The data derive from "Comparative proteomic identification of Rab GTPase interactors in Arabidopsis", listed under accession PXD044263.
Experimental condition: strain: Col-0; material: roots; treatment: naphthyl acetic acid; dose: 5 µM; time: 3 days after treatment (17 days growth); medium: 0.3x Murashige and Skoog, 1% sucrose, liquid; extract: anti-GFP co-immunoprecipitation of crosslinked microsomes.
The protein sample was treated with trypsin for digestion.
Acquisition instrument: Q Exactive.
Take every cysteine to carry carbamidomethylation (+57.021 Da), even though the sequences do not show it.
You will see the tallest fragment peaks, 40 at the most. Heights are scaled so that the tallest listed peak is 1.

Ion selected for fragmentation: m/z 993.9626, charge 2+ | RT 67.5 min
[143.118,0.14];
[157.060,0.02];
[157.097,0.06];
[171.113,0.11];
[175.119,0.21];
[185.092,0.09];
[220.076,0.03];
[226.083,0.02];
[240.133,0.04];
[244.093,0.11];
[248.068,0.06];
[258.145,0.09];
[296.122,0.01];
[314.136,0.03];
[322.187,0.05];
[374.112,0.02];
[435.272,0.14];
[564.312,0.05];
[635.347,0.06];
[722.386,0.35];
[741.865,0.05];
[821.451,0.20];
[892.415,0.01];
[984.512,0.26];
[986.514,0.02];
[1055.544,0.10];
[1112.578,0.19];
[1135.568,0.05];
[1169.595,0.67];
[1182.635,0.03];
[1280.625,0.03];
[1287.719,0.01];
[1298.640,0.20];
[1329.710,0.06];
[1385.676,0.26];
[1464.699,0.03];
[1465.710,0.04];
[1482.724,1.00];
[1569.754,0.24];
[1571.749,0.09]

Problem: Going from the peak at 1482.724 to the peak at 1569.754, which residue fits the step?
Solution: Measured gap 87.030 versus residue mass 87.032: a match to serine (S).

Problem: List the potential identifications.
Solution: GLSCSPSEGGAYVSAELFR (confidence 99%)

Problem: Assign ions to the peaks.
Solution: 143.118 a2, 157.097 SP-CO internal, 171.113 b2, 175.119 y1, 185.092 SP internal, 220.076 SC-CO internal, 226.083 EGG-H2O internal, 240.133 b3-H2O, 244.093 EGG internal, 248.068 SC internal, 258.145 b3, 296.122 PSE-H2O internal, 314.136 PSE internal, 322.187 y2, 435.272 y3, 564.312 y4, 635.347 y5, 722.386 y6, 741.865 y14(2+), 821.451 y7, 984.512 y8, 1055.544 y9, 1112.578 y10, 1169.595 y11, 1280.625 y12-H2O, 1298.640 y12, 1385.676 y13, 1464.699 y14-H2O, 1465.710 y14-H2O+i, 1482.724 y14, 1569.754 y15

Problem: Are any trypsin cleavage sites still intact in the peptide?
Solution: None were missed.

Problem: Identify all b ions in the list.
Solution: b2 and b3.